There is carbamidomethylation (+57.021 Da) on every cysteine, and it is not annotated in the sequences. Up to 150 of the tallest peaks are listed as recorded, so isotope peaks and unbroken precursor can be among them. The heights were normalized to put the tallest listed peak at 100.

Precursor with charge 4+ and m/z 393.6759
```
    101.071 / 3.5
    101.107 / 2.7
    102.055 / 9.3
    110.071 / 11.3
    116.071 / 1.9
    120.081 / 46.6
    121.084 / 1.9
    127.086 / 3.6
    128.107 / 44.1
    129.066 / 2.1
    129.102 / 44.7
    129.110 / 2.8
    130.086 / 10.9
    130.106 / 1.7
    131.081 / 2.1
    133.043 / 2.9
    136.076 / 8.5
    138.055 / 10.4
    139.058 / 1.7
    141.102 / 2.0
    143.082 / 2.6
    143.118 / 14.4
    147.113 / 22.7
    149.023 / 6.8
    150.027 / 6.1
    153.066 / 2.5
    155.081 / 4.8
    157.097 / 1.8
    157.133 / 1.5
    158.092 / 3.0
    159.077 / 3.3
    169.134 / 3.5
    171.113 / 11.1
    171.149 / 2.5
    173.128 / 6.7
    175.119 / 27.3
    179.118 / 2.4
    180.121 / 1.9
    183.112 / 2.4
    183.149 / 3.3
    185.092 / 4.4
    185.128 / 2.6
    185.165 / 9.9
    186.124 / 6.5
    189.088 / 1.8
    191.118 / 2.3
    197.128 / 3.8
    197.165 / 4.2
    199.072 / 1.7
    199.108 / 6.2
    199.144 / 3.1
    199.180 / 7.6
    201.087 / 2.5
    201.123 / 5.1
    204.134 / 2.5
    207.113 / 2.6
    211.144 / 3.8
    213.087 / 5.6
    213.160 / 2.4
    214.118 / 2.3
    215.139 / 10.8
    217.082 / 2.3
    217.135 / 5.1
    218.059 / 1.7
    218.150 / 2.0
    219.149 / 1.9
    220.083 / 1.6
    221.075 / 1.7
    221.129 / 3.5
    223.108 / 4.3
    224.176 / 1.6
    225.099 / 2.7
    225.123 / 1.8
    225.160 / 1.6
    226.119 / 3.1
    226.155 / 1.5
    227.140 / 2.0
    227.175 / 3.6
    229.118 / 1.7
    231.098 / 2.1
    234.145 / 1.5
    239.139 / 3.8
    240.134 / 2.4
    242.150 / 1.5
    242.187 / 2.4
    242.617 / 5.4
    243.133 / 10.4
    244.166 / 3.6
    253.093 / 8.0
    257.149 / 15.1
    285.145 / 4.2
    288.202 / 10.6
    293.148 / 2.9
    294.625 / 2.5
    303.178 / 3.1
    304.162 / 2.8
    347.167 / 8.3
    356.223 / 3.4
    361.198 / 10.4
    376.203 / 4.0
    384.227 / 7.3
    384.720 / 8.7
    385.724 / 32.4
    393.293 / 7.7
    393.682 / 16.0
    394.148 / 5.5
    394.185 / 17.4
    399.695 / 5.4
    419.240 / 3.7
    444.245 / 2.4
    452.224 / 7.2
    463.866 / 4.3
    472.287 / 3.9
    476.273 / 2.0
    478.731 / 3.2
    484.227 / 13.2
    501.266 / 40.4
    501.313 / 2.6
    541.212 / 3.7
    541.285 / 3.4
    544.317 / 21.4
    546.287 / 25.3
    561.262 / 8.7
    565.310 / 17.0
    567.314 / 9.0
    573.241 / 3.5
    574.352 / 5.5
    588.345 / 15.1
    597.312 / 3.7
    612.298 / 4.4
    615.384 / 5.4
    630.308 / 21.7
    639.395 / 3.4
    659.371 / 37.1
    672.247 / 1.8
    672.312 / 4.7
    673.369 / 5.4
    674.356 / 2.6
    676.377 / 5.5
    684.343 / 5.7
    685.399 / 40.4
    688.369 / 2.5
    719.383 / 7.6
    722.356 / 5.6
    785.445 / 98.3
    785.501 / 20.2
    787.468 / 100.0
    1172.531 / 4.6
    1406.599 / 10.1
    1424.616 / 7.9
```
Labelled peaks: 102.055 = immonium E, 110.071 = immonium H, 120.081 = immonium F, 121.084 = immonium F M+1, 158.092 = y1-NH3, 175.119 = y1, 242.617 = y4(2+), 347.167 = y3, 399.695 = y7(2+), 478.731 = y9(2+), 484.227 = y4, 597.312 = y5, 684.343 = y6, 1172.531 = y11, 1406.599 = y13-H2O, 1424.616 = y13
Plausible peptides:
#1 FDHSESANSLHGDR [90%]
Precursor error: -1.0 ppm; Share of listed intensity explained: 13%; Bonds covered: 9 of 13; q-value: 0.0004; Precursor neutral mass: 1570.674 Da; Order taken from the database: D2-H3, S4-E5, S6-A7, G12-D13

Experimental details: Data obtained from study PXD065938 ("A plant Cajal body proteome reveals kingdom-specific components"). The sample comes from Nicotiana benthamiana. Experimental condition: material: leaf nuclear fractions and isolated Cajal bodies; extract: fluorescence-activated sorted nuclei and particles, crosslink reversed; method: label-free, Orbitrap Exploris 480, top20 HCD; pooled peak list. Peptides were generated by digestion with trypsin. Where isotope peaks gave a fragment's charge, it was converted to its singly charged m/z.